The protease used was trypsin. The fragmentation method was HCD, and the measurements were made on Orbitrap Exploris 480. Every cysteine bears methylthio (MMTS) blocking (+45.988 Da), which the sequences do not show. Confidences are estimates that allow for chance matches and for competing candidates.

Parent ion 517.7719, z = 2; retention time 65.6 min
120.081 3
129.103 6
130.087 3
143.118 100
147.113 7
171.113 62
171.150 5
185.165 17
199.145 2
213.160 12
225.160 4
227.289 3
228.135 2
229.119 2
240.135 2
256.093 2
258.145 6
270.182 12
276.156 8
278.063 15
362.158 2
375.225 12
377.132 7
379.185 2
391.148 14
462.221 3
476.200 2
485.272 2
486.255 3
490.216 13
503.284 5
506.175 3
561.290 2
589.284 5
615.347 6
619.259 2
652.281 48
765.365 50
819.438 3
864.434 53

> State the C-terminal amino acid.
Lysine, i.e. K.

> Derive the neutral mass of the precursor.
1033.529 Da. Working: subtract the proton mass 1.00728 from the m/z, then multiply by 2.

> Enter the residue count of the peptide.
9 residues.

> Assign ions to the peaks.
y1-H2O (129.103) | y1-NH3 (130.087) | a2 (143.118) | y1 (147.113) | b2 (171.113) | internal VV-CO (171.150) | internal VL-CO (185.165) | internal VV (199.145) | internal VL (213.160) | internal QV (228.135) | internal VE (229.119) | y2-H2O (258.145) | b3 (270.182) | y2 (276.156) | internal CQ (278.063) | internal VLC (362.158) | y3 (375.225) | internal CQV (377.132) | internal LCQ (391.148) | y4-H2O (485.272) | y4-NH3 (486.255) | internal VLCQ (490.216) | y4 (503.284) | internal CQVE (506.175) | y5 (652.281) | y6 (765.365) | y7 (864.434)

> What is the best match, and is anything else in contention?
AVVLCQVEK
How sure: high
Not ruled out: -

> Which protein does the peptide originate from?
Dynamin-2A (DRP2A, Q9SE83), residues 755 to 763 (other genes whose proteins hold it: 8).

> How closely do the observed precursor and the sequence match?
Calculated m/z: 517.7723; error: -0.7 ppm.

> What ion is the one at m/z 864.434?
That's y7 at m/z 864.434, in other words the last 7 residues (VLCQVEK), charge 1+.

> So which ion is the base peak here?
What appears at m/z 143.118 is a2, namely the first 2 residues (AV), charge 1+, minus CO.